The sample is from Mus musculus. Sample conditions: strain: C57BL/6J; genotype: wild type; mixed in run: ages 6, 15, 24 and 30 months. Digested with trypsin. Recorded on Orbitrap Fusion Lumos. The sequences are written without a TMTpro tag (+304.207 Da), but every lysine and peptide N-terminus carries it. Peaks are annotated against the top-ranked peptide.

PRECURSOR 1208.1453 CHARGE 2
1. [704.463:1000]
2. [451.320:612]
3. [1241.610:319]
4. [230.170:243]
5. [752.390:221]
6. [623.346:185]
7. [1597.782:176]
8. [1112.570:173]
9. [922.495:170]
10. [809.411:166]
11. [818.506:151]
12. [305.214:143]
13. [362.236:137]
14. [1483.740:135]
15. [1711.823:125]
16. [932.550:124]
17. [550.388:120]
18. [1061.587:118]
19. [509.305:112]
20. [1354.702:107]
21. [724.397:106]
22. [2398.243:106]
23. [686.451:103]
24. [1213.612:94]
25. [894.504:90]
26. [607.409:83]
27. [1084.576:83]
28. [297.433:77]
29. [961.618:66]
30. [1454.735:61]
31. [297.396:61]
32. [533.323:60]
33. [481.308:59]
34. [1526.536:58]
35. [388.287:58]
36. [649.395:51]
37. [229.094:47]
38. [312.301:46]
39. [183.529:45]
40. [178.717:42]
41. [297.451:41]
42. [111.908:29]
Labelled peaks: y1 +K = 451.320 | y2 +V = 550.388 | y3 +G = 607.409 | y4 +P = 704.463 | y5 +N = 818.506 | y6 +N = 932.550 | y7 +E = 1061.587 | b1 +G = 362.236 | b2 +F = 509.305 | b3 +N = 623.346 | b4 +E = 752.390 | b5 +G = 809.411 | b6 +L = 922.495 | b7 +W[+3.9949] = 1112.570 | b8 +E = 1241.610 | b9 +I = 1354.702 | b10 +E = 1483.740 | b11 +N = 1597.782 | b12 +N = 1711.823 | y4-H2O = 686.451 | a2 = 481.308 | a4 = 724.397 | a6 = 894.504 | a7 = 1084.576 | a8 = 1213.612 | NN internal = 229.094 | whole tag = 305.214
Top hit: GFNEGLW[+3.9949]EIENNPGVK [fairly confident, 90%]
Modifications: oxidation to kynurenine on W7
Formula: C96[13C]14H169N23[15N]4O33
Mass error: +1.4 ppm
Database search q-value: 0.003
Species: Mus musculus
Observed mass: 2414.276 Da